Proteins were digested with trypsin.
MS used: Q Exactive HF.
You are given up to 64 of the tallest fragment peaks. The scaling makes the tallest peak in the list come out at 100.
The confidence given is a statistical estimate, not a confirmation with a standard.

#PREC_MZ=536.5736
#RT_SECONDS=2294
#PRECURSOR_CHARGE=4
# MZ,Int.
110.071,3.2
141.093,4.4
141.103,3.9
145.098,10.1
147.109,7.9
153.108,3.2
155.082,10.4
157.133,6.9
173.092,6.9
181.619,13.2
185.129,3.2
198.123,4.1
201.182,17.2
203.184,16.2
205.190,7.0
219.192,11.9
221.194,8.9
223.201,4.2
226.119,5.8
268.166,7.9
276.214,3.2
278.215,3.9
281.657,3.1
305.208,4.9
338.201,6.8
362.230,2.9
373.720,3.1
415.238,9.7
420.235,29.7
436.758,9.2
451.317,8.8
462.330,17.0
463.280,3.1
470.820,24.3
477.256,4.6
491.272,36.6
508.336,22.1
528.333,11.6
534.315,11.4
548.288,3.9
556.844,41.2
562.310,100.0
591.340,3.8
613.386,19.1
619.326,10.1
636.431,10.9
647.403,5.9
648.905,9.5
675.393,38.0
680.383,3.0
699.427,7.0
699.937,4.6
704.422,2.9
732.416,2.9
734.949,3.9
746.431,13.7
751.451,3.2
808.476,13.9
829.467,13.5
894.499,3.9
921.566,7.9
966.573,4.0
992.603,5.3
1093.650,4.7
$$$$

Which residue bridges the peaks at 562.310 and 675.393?
The step is 113.083; leucine or isoleucine (L/I) has residue mass 113.084 and matches it.

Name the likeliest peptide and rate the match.
1) (+304.21)-DAALATALGD(+57.02)K(+304.21)K(+304.21) (90%)

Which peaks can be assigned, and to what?
562.310 (b3), 556.844 (y4++), 675.393 (b4), 491.272 (b2), 420.235 (b1), 613.386 (y5++), 746.431 (b5), 829.467 (b6-H2O), 528.333 (y3++), 534.315 (a3), 155.082 (int AT-H2O), 648.905 (y6++), 451.317 (y1), 699.427 (y7++), 157.133 (int AL-CO), 173.092 (int AT), 647.403 (a4), 305.208 (intact tag), 734.949 (y8++), 185.129 (int AL), 463.280 (a2)

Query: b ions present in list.
b1, b2, b3, b4 and b5.

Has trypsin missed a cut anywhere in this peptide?
Yes: after K11 (1 in all).

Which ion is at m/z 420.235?
The signal at m/z 420.235 is annotated b1: the first residue (D), charge 1+.

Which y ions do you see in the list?
y1, y3, y4, y5, y6, y7 and y8.